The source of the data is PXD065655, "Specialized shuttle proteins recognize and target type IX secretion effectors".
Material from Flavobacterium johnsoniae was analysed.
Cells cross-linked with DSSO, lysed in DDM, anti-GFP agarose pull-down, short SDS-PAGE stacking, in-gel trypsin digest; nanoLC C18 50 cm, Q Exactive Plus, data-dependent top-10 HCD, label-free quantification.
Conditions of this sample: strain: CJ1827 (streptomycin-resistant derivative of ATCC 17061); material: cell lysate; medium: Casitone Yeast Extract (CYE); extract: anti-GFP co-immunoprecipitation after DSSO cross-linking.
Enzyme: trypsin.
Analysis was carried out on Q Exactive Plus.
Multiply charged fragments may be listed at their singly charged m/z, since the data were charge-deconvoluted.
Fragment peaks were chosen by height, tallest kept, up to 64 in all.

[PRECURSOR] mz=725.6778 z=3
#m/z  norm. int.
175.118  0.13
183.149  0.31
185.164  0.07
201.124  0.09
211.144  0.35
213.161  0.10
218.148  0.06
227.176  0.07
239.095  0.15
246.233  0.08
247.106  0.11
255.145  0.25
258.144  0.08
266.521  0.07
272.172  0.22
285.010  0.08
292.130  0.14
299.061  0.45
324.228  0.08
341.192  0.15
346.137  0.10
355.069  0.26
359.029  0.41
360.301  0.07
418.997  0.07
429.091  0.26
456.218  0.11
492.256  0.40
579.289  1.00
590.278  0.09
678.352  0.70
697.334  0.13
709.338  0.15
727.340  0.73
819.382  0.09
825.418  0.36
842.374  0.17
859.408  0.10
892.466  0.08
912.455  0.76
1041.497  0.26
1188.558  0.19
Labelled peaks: {"579.289": "y5+", "912.455": "y8+", "678.352": "y6+", "492.256": "y4+", "825.418": "y7+", "1041.497": "y9+", "255.145": "y2-NH3+", "272.172": "y2+", "1188.558": "y10+", "842.374": "b7-NH3+", "292.130": "b2+", "175.118": "y1+", "859.408": "b7+"}
Assignment: QYYLAGYQFESFVSGYPR (confidence 99%)
Modifications: none
Elemental formula: C104H139N23O29
Theoretical neutral mass: 2174.0109 Da
Precursor error: +0.3 ppm
Intensity explained: 49%
Bond coverage: 11 of 17